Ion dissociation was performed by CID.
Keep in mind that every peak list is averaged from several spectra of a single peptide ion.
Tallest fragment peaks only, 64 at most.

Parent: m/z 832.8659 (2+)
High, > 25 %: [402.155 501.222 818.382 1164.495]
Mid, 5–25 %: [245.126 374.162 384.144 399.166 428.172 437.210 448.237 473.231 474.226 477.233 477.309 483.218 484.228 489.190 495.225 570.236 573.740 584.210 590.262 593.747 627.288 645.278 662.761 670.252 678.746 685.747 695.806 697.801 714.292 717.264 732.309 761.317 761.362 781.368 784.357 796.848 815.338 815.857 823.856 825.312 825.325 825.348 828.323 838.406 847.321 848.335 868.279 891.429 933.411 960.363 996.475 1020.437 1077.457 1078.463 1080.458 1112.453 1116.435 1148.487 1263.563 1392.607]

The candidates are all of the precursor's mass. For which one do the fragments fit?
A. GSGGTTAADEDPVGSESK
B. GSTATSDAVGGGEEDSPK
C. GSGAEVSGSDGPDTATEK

C

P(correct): 0.99
Ions assigned: 374.162 -> a5, 384.144 -> b5-H2O, 402.155 -> b5, 448.237 -> y4, 473.231 -> a6, 483.218 -> b6-H2O, 501.222 -> b6, 570.236 -> b7-H2O, 573.740 -> y12-H2O^2+, 645.278 -> b8, 714.292 -> b9-H2O, 732.309 -> b9, 761.362 -> y7, 818.382 -> y8, 823.856 -> prec-H2O^2+, 847.321 -> b10, 848.335 -> b10 iso1, 933.411 -> y9, 1020.437 -> y10, 1077.457 -> y11, 1116.435 -> b13, 1164.495 -> y12, 1263.563 -> y13, 1392.607 -> y14